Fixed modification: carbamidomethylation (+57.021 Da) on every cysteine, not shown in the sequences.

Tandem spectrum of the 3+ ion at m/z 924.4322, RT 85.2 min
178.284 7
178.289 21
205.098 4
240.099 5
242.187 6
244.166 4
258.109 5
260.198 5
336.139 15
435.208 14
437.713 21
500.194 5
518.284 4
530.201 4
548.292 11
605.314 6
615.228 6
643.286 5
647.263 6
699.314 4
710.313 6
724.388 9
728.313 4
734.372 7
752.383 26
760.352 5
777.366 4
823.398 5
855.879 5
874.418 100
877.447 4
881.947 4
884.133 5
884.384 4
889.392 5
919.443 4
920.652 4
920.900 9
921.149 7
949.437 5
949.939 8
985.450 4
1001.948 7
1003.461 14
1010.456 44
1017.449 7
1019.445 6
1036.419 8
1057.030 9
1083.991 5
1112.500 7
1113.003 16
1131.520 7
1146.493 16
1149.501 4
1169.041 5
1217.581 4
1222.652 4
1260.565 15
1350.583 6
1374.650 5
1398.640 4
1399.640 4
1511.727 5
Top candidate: GFMVLGFPCNQFLEQEPGSDEEIK
Reliability: high, 99%
Modified residues: only the fixed ones
Formula: C123H183N29O40S2
Explained intensity: 67%
Bond coverage: 14 of 23
Protein: Thioredoxin/glutathione peroxidase BtuE (btuE, P06610)
Organism: Escherichia coli
Neutral mass: 2770.275 Da
Annotated peaks: 260.20 y2 | 518.28 y4 | 777.37 y7 | 874.42 y8 | 437.71 y8 2+ | 1003.46 y9 | 1131.52 y10 | 1260.57 y11 | 1010.46 y17 2+ | 1083.99 y18 2+ | 1112.50 y19 2+ | 1169.04 y20 2+ | 205.10 b2 | 336.14 b3 | 435.21 b4 | 548.29 b5 | 605.31 b6 | 752.38 b7 | 1398.64 b12 | 1511.73 b13 | 242.19 y2-H2O | 985.45 y9-H2O | 1001.95 y17-NH3 2+ | 734.37 b7-H2O | 724.39 a7 | 240.10 EQ-H2O internal | 258.11 EQ internal | 500.19 PCNQ internal | 615.23 PGSDEE internal | 647.26 PCNQF internal | 760.35 PCNQFL internal | 1113.00 y19 2+ iso1 | 1399.64 b12 iso1

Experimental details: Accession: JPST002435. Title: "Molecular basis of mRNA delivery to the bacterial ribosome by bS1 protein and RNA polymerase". Sample source (organism): Escherichia coli. Sample details: fraction: peptide SEC fraction 7. Enzyme used for proteolysis: trypsin. Instrument used: Orbitrap Fusion Lumos. Fragmentation used: HCD.